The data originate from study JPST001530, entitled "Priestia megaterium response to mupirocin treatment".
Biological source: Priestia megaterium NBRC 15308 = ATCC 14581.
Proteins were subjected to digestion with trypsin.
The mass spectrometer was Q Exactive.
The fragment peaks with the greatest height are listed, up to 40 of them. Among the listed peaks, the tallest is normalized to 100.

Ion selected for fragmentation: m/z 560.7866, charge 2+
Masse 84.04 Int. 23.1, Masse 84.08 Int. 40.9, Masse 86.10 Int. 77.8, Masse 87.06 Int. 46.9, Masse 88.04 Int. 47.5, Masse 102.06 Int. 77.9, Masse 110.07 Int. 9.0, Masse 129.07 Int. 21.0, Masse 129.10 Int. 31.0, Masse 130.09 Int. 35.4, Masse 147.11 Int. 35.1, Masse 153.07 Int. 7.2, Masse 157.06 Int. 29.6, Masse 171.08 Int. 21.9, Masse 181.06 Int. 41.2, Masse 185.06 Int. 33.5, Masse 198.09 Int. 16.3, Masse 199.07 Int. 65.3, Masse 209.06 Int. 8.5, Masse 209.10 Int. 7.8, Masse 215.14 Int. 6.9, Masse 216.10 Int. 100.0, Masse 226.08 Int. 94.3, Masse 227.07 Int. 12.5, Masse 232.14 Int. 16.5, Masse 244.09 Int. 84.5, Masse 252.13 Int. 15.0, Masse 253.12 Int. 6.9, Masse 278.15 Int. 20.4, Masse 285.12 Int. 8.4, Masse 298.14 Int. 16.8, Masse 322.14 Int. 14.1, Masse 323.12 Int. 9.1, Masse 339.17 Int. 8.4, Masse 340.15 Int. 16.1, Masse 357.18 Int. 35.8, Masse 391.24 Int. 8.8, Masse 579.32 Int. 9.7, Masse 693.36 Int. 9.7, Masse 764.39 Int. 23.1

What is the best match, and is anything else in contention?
{"NELANSTLMK": 0.99}

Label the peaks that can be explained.
147.11 y1; 278.15 y2; 391.24 y3; 579.32 y5; 693.36 y6; 764.39 y7; 244.09 b2; 357.18 b3; 129.10 y1-H2O; 130.09 y1-NH3; 226.08 b2-H2O; 227.07 b2-NH3; 339.17 b3-H2O; 340.15 b3-NH3; 87.06 a1; 216.10 a2; 215.14 internal-TL; 84.04 Imm-E-H2O; 84.08 Imm-K-NH3; 86.10 Imm-L/I; 102.06 Imm-E

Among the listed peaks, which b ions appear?
b2 and b3.

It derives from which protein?
ABC transporter family protein (BG04_4584, A0A0B6AFS4), residues 354 to 363.